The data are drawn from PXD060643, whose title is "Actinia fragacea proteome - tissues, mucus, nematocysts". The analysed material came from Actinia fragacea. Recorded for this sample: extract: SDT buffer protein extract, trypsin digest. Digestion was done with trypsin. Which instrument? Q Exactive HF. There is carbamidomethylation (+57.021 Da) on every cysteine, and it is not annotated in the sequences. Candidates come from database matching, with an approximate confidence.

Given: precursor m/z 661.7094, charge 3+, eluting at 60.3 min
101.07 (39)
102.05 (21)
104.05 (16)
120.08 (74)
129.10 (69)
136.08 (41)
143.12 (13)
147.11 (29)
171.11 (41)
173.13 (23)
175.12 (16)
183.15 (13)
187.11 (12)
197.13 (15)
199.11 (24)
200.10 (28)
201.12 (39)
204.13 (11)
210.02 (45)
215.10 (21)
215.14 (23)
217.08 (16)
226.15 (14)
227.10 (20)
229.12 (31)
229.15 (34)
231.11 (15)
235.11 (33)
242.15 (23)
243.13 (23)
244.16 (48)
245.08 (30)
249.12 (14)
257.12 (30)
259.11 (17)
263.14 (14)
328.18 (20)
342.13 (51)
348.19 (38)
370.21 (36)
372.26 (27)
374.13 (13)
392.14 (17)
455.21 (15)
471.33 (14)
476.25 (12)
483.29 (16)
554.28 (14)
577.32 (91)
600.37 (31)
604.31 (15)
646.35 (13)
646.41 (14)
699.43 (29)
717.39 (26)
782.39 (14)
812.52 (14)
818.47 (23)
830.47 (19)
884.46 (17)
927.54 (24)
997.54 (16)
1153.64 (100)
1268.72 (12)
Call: IGAQIYALPEDLVEVKPK (high, 99%)
Mods: none; Error: -1.2 ppm; Intensity explained: 56%; Backbone bonds with an ion: 15 of 17; Source protein: Fimbrin (LOC116306387, A0A6P8J2J9); Residues: 630-647; Neutral mass: 1982.106 Da; Residues the ladder does not order: I1-G2, P9-E10
Identified fragments:
1153.64  y10
577.32  y10^2
129.10  y1-18
342.13  internal PED
244.16  y2
136.08  Y immonium
171.11  b2
101.07  Q immonium
348.19  internal IYA
370.21  b4
600.37  y5
257.12  internal GAQ
699.43  y6
147.11  y1
372.26  y3
717.39  b7
927.54  y8
242.15  b3
102.05  E immonium
328.18  internal DLV
830.47  b8
483.29  b5
455.21  internal LPED
226.15  y2-18
812.52  y7
471.33  y4
554.28  internal PEDLV
646.35  b6
143.12  a2
476.25  internal AQIY